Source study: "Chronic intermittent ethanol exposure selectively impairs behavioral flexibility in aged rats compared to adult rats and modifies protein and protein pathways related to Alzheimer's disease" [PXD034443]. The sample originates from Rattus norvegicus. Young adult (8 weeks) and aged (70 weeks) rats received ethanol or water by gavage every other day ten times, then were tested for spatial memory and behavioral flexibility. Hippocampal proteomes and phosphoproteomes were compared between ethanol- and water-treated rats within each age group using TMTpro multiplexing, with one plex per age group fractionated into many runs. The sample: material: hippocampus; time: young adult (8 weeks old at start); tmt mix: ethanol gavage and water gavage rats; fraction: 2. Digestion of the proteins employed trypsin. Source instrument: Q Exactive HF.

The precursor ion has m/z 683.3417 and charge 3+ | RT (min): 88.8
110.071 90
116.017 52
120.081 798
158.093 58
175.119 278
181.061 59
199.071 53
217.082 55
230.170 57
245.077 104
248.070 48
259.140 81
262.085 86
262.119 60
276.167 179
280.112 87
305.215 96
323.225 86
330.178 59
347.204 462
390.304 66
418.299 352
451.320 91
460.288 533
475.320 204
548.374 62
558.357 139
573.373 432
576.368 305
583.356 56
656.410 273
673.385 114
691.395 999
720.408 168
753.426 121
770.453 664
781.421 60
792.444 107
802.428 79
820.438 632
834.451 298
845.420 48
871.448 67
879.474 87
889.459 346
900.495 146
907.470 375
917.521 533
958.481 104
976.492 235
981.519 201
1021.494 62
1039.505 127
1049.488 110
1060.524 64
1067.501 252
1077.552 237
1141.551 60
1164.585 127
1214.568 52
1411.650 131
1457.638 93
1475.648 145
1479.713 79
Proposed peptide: [TMTpro]-LGTDESC[Carbamidomethyl]FNM[Oxidation]ILATR [0.99]
Formula: C80[13C]7H143N21[15N]2O29S2
Monoisotopic mass: 2047.0039 Da
Precursor mass error: -0.3 ppm
Explained intensity: 87%
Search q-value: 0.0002
Protein: Annexin (Anxa7, F7F6D1)
Location: 366-380
Neutral mass: 2047.003 Da
Order taken from the database: none
Interpreted peaks:
mz,ion
120.081,Imm-F
158.093,y1-NH3
175.119,y1
199.071,TD-H2O internal
217.082,TD internal
245.077,DE internal
248.070,SC[Carbamidomethyl] internal
259.140,y2-NH3
262.085,NM[Oxidation] internal
262.119,FN internal
276.167,y2
305.215,intact tag
330.178,y3-NH3
347.204,y3
390.304,a1
418.299,b1
460.288,y4
475.320,b2
548.374,a3
558.357,b3-H2O
573.373,y5
576.368,b3
656.410,y6-CH4SO
673.385,b4-H2O
691.395,b4
720.408,y6
770.453,y7-CH4SO
792.444,a5
802.428,b5-H2O
820.438,b5
834.451,y7
879.474,a6
889.459,b6-H2O
907.470,b6
917.521,y8-CH4SO
981.519,y8
1039.505,a7
1049.488,b7-H2O
1067.501,b7
1077.552,y9-CH4SO
1141.551,y9
1164.585,y10-CH4SO
1214.568,b8
1411.650,b10-CH4SO
1457.638,b10-H2O
1475.648,b10